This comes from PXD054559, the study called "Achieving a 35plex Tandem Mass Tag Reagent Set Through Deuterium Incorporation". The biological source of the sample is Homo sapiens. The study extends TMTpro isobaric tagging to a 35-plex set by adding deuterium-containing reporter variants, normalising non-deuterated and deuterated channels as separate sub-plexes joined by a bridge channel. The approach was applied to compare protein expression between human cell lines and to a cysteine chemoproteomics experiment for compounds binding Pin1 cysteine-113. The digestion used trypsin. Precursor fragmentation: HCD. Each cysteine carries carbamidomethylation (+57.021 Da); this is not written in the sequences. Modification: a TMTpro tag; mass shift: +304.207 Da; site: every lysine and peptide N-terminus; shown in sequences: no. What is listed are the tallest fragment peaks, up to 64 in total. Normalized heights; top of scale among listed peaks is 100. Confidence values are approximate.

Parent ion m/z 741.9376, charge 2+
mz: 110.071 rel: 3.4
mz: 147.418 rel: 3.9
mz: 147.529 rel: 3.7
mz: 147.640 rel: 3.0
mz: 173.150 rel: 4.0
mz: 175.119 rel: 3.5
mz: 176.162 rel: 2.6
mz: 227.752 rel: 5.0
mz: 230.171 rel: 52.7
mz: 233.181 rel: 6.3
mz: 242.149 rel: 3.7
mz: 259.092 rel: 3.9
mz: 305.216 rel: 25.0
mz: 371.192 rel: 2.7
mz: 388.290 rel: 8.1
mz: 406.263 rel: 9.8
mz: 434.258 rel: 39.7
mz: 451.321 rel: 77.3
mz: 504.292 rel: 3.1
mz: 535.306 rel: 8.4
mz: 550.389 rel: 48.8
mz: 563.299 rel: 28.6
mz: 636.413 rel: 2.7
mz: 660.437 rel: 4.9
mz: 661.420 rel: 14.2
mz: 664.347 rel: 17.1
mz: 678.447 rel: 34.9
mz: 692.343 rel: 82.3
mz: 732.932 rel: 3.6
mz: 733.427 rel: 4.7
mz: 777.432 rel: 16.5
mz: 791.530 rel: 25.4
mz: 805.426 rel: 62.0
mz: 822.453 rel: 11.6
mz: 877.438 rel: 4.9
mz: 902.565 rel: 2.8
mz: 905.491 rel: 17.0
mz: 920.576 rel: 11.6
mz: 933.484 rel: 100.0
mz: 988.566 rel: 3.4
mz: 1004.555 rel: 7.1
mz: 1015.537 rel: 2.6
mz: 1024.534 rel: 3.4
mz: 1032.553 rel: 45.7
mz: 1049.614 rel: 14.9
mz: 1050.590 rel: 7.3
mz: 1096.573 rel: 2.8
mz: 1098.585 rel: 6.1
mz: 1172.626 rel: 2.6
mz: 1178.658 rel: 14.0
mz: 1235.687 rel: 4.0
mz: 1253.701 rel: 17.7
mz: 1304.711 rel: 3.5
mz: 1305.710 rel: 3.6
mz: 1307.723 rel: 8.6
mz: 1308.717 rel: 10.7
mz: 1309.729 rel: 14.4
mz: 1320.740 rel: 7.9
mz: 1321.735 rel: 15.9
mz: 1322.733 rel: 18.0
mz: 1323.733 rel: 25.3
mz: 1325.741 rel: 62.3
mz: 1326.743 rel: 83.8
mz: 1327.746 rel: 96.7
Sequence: EEELQVK, 0.99
Mods: only the fixed ones
Precursor error: +1.3 ppm
Protein match: Butyrophilin subfamily 2 member A1 (BTN2A1, Q7KYR7)
Location: 305-311
Species: Homo sapiens
Ions assigned: [(242.15, "int LQ"), (259.09, "int EE"), (305.22, "whole tag"), (371.19, "int ELQ"), (406.26, "a1"), (434.26, "b1"), (451.32, "y1"), (535.31, "a2"), (550.39, "y2"), (563.30, "b2"), (660.44, "y3-H2O"), (661.42, "y3-NH3"), (664.35, "a3"), (678.45, "y3"), (692.34, "b3"), (732.93, "precursor-H2O^2"), (733.43, "precursor-NH3^2"), (777.43, "a4"), (791.53, "y4"), (805.43, "b4"), (902.57, "y5-H2O"), (905.49, "a5"), (920.58, "y5"), (933.48, "b5"), (1004.56, "a6"), (1015.54, "b6-NH3"), (1032.55, "b6"), (1049.61, "y6")]